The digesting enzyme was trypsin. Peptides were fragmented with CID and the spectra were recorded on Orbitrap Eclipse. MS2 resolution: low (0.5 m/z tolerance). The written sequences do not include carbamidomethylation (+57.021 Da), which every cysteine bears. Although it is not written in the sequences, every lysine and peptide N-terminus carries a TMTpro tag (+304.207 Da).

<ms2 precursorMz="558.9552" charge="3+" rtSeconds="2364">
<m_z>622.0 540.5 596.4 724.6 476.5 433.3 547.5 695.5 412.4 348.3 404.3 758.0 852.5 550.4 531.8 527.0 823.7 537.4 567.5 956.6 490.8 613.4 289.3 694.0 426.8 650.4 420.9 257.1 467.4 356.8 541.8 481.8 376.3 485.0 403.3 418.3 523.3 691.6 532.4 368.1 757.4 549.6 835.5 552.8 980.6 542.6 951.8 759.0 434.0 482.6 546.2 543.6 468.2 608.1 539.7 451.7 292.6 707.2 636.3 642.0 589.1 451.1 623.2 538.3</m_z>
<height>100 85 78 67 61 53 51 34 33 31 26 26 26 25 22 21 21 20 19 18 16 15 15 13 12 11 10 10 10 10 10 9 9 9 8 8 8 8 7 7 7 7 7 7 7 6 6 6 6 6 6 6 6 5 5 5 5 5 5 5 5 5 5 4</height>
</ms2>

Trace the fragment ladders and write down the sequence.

The neutral mass is 1673.844 Da for the 3+ precursor at m/z 558.9552.

y ladder, starting at 19.018 for water plus a proton, read from the C-terminus:
y ion 289.3: +270.3 = perhaps N + R (order unknown)
y ion 376.3: +87.0 = S
y ion 433.3: +57.0 = G
y ion 596.4: +163.1 = Y
y ion 724.6: +128.2 = Q
y ion 852.5: +127.9 = Q
y ion 980.6: +128.1 = Q
MH+ minus the last y ion: 694.3 = residues left unassigned

Reading from the N-terminal end, the b series starts at a proton (1.007):
b1 404.3: +403.3 = V with the terminal +304.21
b2 567.5: +163.2 = Y
b3 695.5: +128.0 = Q
b4 823.7: +128.2 = Q

Combined: VYQQQQYGS(270.3 Da). These steps give only the mass of each gap.

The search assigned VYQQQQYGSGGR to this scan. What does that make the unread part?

- GGR: calculated 270.144, observed 270.3
The peptide's calculated mass is 1673.845 Da.

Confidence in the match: near certain
Ions assigned: 289.3 = y3 | 348.3 = b3++ | 376.3 = y4 | 404.3 = b1 | 412.4 = b4++ | 426.8 = y8++ | 433.3 = y5 | 476.5 = b5++ | 481.8 = y9-H2O++ | 490.8 = y9++ | 540.5 = b6++ | 567.5 = b2 | 596.4 = y6 | 622.0 = b7++ | 636.3 = y11++ | 650.4 = b8++ | 694.0 = b9++ | 695.5 = b3 | 724.6 = y7 | 823.7 = b4 | 835.5 = y8-NH3 | 852.5 = y8 | 980.6 = y9